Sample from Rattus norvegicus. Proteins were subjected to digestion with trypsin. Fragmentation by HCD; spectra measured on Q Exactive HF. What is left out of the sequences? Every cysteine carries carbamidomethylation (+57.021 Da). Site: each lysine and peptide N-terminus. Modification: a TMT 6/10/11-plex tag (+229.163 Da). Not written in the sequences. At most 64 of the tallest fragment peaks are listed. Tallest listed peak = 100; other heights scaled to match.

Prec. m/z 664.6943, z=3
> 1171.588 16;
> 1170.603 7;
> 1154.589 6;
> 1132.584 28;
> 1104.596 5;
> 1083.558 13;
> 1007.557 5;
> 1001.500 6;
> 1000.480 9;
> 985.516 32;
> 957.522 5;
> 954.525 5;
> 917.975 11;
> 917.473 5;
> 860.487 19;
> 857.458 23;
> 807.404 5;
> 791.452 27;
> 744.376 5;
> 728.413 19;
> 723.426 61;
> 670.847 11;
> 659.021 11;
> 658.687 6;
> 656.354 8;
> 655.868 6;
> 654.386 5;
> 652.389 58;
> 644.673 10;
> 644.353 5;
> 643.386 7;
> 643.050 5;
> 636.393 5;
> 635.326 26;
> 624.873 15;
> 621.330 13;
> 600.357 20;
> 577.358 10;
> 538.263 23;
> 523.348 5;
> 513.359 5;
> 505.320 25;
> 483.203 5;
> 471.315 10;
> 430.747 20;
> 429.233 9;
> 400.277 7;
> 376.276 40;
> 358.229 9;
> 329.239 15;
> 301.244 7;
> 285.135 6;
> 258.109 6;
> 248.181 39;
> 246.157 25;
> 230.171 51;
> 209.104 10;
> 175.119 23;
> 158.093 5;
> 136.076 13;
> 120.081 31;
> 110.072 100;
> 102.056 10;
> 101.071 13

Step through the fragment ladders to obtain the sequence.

For the precursor at m/z 664.6943 in charge state 3+, the neutral mass is 1991.061 Da.

y-ion ladder, read starting at the C-terminus, from H2O plus a proton (19.018):
y1 376.276: +357.258 = K(+229.16)
y2 505.320: +129.044 = E
y3 652.389: +147.069 = F
y4 723.426: +71.037 = A
y5 860.487: +137.061 = H
y6 1007.557: +147.070 = F
Beyond the last y ion, up to the whole peptide (MH+): 984.51 = an unread stretch

The b series is read from the N-terminus and starts from a proton (1.007):
b1 358.229: +357.222 = Q with the terminal +229.16
b2 471.315: +113.086 = L/I
b3 600.357: +129.042 = E
b4 728.413: +128.056 = Q
b5 857.458: +129.045 = E
b6 985.516: +128.058 = Q
b7 1132.584: +147.068 = F

The peptide QLEQEQFHAFEK is the match, with a theoretical mass of 1991.052 Da. The steps do not tell L from I, so the letters chosen there are not shown by the ladders.

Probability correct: 0.99
Fragment matches: 376.276 [y1] | 505.320 [y2] | 652.389 [y3] | 723.426 [y4] | 860.487 [y5] | 430.747 [y5(2+)] | 1007.557 [y6] | 358.229 [b1] | 471.315 [b2] | 600.357 [b3] | 728.413 [b4] | 857.458 [b5] | 985.516 [b6] | 1132.584 [b7] | 635.326 [b8(2+)] | 670.847 [b9(2+)] | 744.376 [b10(2+)] | 957.522 [a6] | 1104.596 [a7] | 658.687 [prec-18(3+)] | 659.021 [prec-17(3+)] | 209.104 [internal HA] | 258.109 [internal EQ] | 285.135 [internal FH] | 101.071 [Imm-Q] | 102.056 [Imm-E] | 110.072 [Imm-H] | 120.081 [Imm-F] | 230.171 [cleaved tag]